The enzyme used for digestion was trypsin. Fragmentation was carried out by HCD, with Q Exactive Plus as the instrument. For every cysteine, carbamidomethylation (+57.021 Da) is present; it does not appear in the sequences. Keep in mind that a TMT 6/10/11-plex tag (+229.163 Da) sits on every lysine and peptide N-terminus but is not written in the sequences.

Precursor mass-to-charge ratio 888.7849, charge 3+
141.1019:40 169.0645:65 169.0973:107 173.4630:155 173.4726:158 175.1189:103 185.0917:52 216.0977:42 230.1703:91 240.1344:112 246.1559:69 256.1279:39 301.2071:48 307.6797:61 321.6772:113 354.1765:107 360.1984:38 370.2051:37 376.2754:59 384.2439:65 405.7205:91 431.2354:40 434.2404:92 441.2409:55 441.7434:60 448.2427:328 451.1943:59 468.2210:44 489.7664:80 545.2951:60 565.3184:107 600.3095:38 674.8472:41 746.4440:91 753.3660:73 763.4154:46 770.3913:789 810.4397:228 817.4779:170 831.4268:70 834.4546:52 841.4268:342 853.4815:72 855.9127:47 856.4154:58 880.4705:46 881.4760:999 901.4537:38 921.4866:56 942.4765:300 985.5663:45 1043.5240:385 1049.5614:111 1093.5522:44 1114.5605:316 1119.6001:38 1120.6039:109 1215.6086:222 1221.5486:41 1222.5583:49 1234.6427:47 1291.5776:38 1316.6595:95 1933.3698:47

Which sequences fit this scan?
AM[Oxidation]PPPAAPAANNTTATTAPNQANAR
Confidence in the match: secure

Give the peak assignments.
internal PA-CO 141.10, internal PA 169.10, y1 175.12, internal NT 216.10, whole tag 230.17, internal PAA 240.13, y2 246.16, b1 301.21, internal PAAN 354.18, y3 360.20, b2-CH4SO 384.24, y4 431.24, internal PPPAA 434.24, b2 448.24, internal PAANN 468.22, b3 545.30, b6-CH4SO 746.44, y7-NH3 753.37, y7 770.39, b6 810.44, b7-CH4SO 817.48, y8 841.43, a7 853.48, b7 881.48, y9 942.48, b9-CH4SO 985.57, y10 1043.52, b9 1049.56, y11 1114.56, b10 1120.60, y12 1215.61, b11 1234.64, y13 1316.66